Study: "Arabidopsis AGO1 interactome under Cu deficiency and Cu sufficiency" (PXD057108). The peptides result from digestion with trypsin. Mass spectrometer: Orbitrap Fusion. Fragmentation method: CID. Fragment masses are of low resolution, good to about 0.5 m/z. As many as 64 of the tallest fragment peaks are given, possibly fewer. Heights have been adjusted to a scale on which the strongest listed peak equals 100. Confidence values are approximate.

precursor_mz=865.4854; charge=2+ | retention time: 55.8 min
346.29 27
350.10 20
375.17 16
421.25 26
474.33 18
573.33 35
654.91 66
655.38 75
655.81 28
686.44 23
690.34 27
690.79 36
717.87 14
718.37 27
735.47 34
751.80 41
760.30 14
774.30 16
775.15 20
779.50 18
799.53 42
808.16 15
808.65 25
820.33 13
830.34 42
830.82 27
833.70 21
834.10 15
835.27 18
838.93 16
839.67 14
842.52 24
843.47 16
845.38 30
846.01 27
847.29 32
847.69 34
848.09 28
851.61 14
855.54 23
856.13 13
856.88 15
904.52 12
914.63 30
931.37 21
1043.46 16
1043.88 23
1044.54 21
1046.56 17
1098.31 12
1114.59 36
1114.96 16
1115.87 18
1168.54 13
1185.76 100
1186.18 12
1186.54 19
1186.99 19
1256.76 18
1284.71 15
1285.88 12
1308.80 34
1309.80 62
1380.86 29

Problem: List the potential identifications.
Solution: LFNAVAAEDLIVKGNR (99%)

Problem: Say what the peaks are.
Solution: 346.29 y3; 375.17 b3; 474.33 y4; 573.33 y5; 686.44 y6; 735.47 y14^2; 799.53 y7; 914.63 y8; 931.37 b9; 1043.46 y9; 1044.54 b10; 1114.59 y10; 1185.76 y11; 1256.76 b12; 1284.71 y12; 1285.88 y12 13C

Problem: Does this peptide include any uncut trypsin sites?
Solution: Yes, 1: after K13.

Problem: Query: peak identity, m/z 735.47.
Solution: m/z: 735.47 | Ion: y14^2 | Description: the last 14 residues (NAVAAEDLIVKGNR), charge 2+